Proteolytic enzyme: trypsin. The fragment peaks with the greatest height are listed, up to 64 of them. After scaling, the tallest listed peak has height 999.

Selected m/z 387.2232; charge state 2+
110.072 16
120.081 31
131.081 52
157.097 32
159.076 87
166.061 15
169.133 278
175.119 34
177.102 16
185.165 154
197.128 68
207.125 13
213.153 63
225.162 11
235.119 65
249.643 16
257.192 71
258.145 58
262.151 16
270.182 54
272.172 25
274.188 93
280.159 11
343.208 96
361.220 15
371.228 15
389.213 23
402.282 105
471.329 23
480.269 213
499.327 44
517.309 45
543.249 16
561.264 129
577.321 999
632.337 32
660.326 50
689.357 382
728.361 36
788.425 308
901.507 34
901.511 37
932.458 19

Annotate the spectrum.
{"y1 +R": 175.119, "y2 +P": 272.172, "y3 +A": 343.208, "y4 +H": 480.269, "y5 +P": 577.321, "b2 +PV": 197.128, "a2": 169.133, "int. PH-CO": 207.125, "int. PH": 235.119, "immonium H": 110.072}

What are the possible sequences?
PVPHAPR
Assignment confidence: 98%